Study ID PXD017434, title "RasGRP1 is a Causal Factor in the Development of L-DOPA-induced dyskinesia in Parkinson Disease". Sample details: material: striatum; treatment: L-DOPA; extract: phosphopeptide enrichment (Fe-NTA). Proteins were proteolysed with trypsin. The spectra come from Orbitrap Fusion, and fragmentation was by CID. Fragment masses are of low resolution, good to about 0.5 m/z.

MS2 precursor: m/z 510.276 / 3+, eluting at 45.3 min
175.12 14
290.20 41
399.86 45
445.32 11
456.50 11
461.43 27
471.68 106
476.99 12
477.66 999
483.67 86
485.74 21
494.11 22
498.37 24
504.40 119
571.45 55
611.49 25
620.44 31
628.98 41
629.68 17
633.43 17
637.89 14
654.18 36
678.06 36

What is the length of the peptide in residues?
9 residues in total.

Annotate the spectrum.
y2 at 290.20 | b4-H3PO4++ at 399.86 | y8++ at 471.68 | precursor-H3PO4+++ at 477.66 | precursor-H2O+++ at 504.40 | b7-H3PO4++ at 571.45 | b7-H2O++ at 611.49 | b7++ at 620.44 | b8-H3PO4++ at 628.98 | y5 at 633.43 | b8++ at 678.06

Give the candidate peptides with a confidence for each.
[+229.1629]-K[+229.1629]AAS[+79.9663]LTEDR
Posterior probability: 98%